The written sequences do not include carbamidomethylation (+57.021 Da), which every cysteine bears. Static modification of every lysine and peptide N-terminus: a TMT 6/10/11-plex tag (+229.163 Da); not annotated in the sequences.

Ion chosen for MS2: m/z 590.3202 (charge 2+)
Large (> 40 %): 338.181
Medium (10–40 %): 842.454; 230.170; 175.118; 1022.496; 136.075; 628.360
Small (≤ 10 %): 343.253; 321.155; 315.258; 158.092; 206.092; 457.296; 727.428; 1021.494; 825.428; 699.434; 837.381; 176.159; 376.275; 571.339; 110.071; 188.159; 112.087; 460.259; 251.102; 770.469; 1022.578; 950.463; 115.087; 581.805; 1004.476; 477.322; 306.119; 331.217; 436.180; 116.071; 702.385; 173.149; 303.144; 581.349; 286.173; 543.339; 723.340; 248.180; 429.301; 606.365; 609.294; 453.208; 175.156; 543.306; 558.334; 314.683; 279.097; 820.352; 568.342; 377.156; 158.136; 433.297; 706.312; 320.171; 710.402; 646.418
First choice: LNNGVDYR, near certain
Chemical formula: C48[13C]4H83N14[15N]O16
Calculated mass: 1178.6247 Da
Mass error: +1.0 ppm
Share of listed intensity explained: 77%
From protein: U6 snRNA-associated Sm-like protein LSm6 (NEMVEDRAFT_v1g193817, A7SUU3)
Protein positions: 23-30
Observed mass: 1178.626 Da
Matched peaks: y1 = 175.118; y2 = 338.181; y3 = 453.208; y5 = 609.294; y6 = 723.340; y7 = 837.381; b1 = 343.253; b2 = 457.296; b3 = 571.339; b4 = 628.360; b5 = 727.428; b6 = 842.454; y1-17 = 158.092; y2-18 = 320.171; y2-17 = 321.155; y3-17 = 436.180; y6-17 = 706.312; y7-17 = 820.352; b5-17 = 710.402; b6-17 = 825.428; a1 = 315.258; a2 = 429.301; a3 = 543.339; a5 = 699.434; p-17^2 = 581.805; DY-28 internal = 251.102; DY internal = 279.097; immonium R-17 = 112.087; immonium Y = 136.075; cleaved tag = 230.170

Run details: Sampled organism(s): Nematostella vectensis. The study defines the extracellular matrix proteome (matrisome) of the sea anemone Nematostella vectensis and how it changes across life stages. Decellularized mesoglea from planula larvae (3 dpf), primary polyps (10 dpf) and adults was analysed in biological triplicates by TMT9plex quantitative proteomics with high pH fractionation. The digestion used trypsin. Mass spectrometer: Q Exactive.